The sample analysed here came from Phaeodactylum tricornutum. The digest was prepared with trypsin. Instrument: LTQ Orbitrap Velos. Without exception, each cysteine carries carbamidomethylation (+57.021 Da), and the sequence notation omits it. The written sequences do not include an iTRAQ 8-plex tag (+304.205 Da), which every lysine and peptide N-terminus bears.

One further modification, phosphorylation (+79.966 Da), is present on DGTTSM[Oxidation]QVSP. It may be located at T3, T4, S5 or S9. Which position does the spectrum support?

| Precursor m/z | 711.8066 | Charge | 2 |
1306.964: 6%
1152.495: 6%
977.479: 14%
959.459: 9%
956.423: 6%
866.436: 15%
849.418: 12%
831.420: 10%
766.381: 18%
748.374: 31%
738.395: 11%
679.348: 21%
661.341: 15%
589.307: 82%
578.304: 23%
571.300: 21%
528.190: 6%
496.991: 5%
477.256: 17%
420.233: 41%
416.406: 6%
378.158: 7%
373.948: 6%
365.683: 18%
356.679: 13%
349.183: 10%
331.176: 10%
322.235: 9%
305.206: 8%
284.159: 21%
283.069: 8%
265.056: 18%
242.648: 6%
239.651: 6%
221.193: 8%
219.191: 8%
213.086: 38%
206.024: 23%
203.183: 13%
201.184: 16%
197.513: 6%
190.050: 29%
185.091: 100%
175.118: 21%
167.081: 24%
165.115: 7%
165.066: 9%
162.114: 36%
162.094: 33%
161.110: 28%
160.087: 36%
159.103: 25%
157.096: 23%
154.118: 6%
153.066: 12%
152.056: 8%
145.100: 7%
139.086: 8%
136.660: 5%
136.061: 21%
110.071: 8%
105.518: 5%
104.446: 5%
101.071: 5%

Judged by y2 at 283.069 and b5 at 766.381, the fit is to S9 and not to S5. With the modification on S9 there is a fit to y2 at 283.069, b4 at 679.348 and b5 at 766.381; with it on T4 there is not. Checked against b3 at 578.304, b4 at 679.348 and b5 at 766.381: S9 fits, no fit for T3. S9 carries the modification: DGTTSM[Oxidation]QVS[Phospho]P.

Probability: 0.99
Peaks accounted for:
101.071 → Imm-Q
185.091 → y2-98
265.056 → y2-18
283.069 → y2
284.159 → y3-98
420.233 → b1
477.256 → b2
578.304 → b3
661.341 → b4-18
679.348 → b4
748.374 → b5-18
766.381 → b5
849.418 → b6-64
977.479 → b7-64